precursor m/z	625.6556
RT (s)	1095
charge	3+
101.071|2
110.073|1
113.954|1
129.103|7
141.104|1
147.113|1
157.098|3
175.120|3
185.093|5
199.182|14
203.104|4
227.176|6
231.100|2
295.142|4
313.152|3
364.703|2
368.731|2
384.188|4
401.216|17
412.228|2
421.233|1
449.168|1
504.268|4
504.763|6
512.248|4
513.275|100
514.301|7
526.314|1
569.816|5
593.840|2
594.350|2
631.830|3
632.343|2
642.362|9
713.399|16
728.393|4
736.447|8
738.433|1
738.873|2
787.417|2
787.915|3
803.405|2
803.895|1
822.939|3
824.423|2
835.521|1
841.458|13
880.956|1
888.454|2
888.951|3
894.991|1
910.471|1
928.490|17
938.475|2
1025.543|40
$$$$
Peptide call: VGLEVDYRPGEEEKVR (90%)
Molecular formula: C81H131N23O28
Theoretical neutral mass: 1873.9534 Da
Precursor mass error: -4.5 ppm
Share of listed intensity explained: 11%
Bond coverage: 6 of 15
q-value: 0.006
Protein: Histidinol-phosphatase (DEACI_0229, A0A8S0Y090)
Order not fixed by the main ion series: V5-D6, Y7-V15
What each peak is:
  129.103 a_2
  157.098 b_2
  175.120 y_1
  514.301 y_4-NH3
  631.830 y_10++
  642.362 y_5-H2O
  738.873 y_12++
  803.405 y_13++
  888.454 y_15++
  888.951 y_15++ M+1
Likely co-fragmented peptide: LLPSQAQIPER/2 at m/z 626.36, with b_2 227.176, y_3 401.216, y_6 713.399, y_7 841.458, y_8 928.490, y_9 1025.543

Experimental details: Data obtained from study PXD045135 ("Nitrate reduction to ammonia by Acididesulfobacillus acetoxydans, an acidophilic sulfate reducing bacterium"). The sample originates from Acididesulfobacillus acetoxydans. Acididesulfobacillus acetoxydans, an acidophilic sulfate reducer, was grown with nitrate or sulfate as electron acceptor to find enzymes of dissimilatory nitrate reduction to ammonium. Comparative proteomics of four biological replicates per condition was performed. The sample: strain: DSM 29876; material: cells; medium: anoxic basal medium with glycerol and yeast extract; time: mid-exponential phase; treatment: sulfate as electron acceptor (20 mM sulfate). The digesting enzyme was trypsin. The measurements used Orbitrap Exploris 480 as the mass spectrometer and HCD for fragmentation.